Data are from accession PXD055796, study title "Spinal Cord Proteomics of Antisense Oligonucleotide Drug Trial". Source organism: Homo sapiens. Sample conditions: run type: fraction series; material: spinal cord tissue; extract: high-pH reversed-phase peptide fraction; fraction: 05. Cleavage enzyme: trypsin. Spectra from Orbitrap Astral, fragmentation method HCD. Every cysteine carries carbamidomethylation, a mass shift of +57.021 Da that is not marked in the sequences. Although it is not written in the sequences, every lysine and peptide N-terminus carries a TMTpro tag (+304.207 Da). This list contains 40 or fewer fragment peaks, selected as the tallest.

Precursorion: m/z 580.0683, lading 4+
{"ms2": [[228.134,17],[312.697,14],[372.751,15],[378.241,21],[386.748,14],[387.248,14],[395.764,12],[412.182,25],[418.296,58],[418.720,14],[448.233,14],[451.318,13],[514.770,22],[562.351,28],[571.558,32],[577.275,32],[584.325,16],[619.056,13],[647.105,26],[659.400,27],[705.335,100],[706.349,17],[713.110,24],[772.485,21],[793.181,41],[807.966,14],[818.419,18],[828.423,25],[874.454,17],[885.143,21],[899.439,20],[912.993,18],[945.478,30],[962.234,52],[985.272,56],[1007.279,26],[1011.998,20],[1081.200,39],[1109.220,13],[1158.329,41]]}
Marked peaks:
b1	418.296
y3	448.233
y4	577.275
b4	659.400
y6	705.335
b5	772.485
y7	818.419
Best hit: IGPSILNSDLANLGAECLR (confidence 90%)
PTMs: only the fixed ones | Calculated mass: 2316.2432 Da | Error: +0.4 ppm | Share of listed intensity explained: 26% | Bond coverage: 7 of 18 | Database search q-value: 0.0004 | Organism: Homo sapiens